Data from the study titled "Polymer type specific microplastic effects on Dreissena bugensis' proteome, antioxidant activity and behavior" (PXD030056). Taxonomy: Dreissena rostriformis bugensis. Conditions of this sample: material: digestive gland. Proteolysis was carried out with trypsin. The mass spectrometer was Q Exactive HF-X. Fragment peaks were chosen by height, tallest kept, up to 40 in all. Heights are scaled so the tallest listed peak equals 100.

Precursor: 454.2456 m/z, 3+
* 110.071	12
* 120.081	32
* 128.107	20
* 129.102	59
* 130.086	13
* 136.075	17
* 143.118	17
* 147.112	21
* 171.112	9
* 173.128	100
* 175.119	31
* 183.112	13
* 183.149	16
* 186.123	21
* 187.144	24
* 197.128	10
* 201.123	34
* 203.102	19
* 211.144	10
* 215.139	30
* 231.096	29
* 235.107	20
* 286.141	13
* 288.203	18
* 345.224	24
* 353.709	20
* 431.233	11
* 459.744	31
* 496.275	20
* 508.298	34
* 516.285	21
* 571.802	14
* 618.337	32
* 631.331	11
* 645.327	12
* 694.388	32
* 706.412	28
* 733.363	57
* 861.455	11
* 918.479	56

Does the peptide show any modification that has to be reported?
Reportable modification: yes; carbamidomethylation on C8.

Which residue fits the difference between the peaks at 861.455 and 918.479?
The interval measures 57.024 and matches glycine (G), residue mass 57.021.

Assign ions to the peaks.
{"175.119": "y1", "288.203": "y2", "345.224": "y3", "618.337": "y5", "733.363": "y6", "861.455": "y7", "431.233": "y7^2", "918.479": "y8", "459.744": "y8^2", "516.285": "y9^2", "631.331": "y11^2", "201.123": "b2", "571.802": "y10-H2O^2", "183.112": "b2-H2O", "173.128": "a2", "143.118": "internal-IG-CO", "171.112": "internal-IG", "186.123": "internal-GK", "203.102": "internal-TE-CO", "231.096": "internal-TE"}

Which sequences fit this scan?
VTEIGKDC[Carbamidomethyl]IGLR
Reliability: high

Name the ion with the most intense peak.
mz=173.128; ion=a2; description=the first 2 residues (VT), charge 1+, minus CO

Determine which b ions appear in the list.
b2.

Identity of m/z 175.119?
m/z 175.119: y1, the last residue (R), charge 1+.